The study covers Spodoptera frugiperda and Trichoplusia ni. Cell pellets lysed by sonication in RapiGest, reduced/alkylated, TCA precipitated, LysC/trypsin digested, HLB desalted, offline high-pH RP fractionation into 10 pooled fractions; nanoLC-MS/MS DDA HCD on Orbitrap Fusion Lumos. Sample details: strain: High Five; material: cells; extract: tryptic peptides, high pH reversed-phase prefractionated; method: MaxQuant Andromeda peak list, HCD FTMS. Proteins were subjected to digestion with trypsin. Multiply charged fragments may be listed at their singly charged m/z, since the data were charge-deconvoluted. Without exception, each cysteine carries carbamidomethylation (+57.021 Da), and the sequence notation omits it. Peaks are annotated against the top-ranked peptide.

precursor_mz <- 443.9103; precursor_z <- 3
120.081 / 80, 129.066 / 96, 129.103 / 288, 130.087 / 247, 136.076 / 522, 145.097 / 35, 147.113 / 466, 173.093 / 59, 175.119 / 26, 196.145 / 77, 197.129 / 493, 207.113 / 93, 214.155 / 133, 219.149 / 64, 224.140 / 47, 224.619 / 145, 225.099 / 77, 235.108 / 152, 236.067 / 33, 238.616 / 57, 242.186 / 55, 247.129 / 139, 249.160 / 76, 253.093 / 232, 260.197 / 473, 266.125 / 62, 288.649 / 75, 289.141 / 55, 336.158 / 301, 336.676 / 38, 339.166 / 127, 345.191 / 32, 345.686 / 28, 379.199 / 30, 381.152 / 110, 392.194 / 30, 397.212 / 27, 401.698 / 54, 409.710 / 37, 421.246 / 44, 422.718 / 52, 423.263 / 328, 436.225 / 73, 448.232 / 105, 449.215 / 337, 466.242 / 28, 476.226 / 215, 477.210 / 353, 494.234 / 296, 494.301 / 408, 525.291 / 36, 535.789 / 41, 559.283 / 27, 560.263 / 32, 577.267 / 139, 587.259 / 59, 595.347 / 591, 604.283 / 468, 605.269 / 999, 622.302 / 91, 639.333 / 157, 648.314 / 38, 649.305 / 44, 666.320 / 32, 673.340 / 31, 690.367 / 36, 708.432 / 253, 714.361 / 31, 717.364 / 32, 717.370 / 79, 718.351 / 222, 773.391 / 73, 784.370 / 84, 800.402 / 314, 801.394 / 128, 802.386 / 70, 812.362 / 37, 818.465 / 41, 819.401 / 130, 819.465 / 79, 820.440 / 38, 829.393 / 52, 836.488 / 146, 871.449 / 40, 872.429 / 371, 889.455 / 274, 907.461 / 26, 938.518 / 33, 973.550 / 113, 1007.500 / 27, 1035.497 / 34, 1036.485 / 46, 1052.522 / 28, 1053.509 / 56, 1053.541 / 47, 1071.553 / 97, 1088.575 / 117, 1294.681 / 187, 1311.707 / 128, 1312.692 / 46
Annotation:
147.113 y1
260.197 y2
423.263 y3
494.301 y4
595.347 y5
708.432 y6
836.488 y7
973.550 y8
1088.575 y9
494.234 b4
622.302 b5
907.461 b8
129.103 y1-H2O
130.087 y1-NH3
242.186 y2-H2O
819.465 y7-NH3
1071.553 y9-NH3
535.789 y9-H2O(2+)
224.140 b2-H2O
339.166 b3-H2O
476.226 b4-H2O
477.210 b4-NH3
238.616 b4-H2O(2+)
604.283 b5-H2O
605.269 b5-NH3
717.370 b6-H2O
718.351 b6-NH3
819.401 b7-NH3
409.710 b7-H2O(2+)
889.455 b8-H2O
1052.522 b9-H2O
1053.509 b9-NH3
214.155 a2
466.242 a4
145.097 int(TA-CO)
173.093 int(TA)
207.113 int(AY-CO)
225.099 int(DH-CO)
235.108 int(AY)
253.093 int(DH)
266.125 int(HQ)
336.158 int(TAY)
381.152 int(DHQ)
136.076 imm Y
Possible identities:
  QIDHQLTAYLK: 0.99
PTMs: none; Chemical formula: C60H96N16O18; Monoisotopic mass: 1328.7089 Da; Error: +0.2 ppm; Intensity explained: 66%; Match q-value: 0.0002; Neutral mass: 1328.709 Da; Order taken from the database: Q1-I2